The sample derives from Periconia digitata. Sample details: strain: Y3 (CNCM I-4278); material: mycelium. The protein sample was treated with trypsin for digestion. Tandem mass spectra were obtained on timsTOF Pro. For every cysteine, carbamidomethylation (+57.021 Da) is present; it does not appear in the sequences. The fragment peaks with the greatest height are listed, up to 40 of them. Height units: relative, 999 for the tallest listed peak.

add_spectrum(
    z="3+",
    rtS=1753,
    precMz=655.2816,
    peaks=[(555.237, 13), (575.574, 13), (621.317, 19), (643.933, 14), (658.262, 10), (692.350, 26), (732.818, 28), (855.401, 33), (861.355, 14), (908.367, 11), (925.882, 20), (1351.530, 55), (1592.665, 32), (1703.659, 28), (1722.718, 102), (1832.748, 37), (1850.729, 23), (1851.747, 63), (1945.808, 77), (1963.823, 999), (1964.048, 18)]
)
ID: IEEELGSNAIYAGQNFR with an iron(III) ion in place of three protons (+52.911 Da) (unlocalised)
Probability correct: 40%
Peak annotations: y5 = 621.317, y6 = 692.350, y7 = 855.401, y15++ = 861.355, y16++ = 925.882, y14 = 1592.665, y16-H2O = 1832.748, y16 = 1850.729, precursor = 1963.823